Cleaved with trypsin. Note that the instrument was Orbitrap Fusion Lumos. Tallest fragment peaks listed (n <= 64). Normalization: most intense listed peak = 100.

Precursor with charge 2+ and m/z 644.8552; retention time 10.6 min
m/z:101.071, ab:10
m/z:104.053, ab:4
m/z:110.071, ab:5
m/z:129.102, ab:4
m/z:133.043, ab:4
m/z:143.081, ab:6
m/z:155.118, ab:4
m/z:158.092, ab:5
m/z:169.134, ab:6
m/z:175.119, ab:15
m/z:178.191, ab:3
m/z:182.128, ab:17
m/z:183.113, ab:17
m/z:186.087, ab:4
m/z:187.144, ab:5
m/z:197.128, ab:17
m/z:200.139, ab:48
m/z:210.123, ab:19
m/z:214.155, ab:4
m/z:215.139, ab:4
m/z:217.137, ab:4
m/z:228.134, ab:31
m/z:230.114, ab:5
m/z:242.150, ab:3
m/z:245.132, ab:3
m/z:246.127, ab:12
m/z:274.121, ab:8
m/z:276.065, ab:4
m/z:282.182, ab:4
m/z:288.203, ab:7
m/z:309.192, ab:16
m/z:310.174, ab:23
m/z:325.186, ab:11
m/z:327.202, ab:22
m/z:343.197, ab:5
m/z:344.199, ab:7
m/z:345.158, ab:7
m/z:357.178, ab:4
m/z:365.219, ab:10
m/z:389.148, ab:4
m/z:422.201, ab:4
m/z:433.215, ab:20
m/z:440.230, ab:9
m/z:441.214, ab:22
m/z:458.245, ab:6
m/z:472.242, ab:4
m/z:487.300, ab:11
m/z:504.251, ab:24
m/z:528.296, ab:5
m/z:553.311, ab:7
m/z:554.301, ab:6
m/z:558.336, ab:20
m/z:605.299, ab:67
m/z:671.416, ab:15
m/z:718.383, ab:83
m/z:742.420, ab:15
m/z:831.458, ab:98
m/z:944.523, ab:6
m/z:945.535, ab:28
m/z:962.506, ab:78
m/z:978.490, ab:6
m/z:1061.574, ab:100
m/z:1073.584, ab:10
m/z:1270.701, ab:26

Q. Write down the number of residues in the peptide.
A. Peptide length = 13 residues.

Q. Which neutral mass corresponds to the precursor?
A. Using (m/z − 1.00728) × 2, the mass is 1287.696 Da.

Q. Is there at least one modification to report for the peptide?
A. Modifications to report: none.

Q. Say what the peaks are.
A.
- 175.119: y1 +R
- 433.215: y5
- 504.251: y6 +A
- 605.299: y7 +T
- 718.383: y8 +L
- 962.506: y10 +ML
- 1061.574: y11 +V
- 228.134: b2 +QV
- 327.202: b3 +V
- 458.245: b4 +M
- 158.092: y1-NH3
- 210.123: b2-H2O
- 309.192: b3-H2O
- 310.174: b3-NH3
- 440.230: b4-H2O
- 441.214: b4-NH3
- 553.311: b5-H2O
- 554.301: b5-NH3
- 101.071: a1
- 200.139: a2
- 187.144: internal LT-CO
- 197.128: internal LT-H2O
- 215.139: internal LT
- 217.137: internal ML-CO
- 230.114: internal TAG
- 245.132: internal ML
- 343.197: internal LTAG
- 344.199: internal VML
- 104.053: M immonium

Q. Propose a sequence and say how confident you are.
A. QVVMLLTAGSGGR
ID confidence: 99%

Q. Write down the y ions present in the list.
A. y1, y5, y6, y7, y8, y10 and y11.

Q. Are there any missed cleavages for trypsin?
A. None were missed.

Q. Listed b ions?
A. b2, b3 and b4.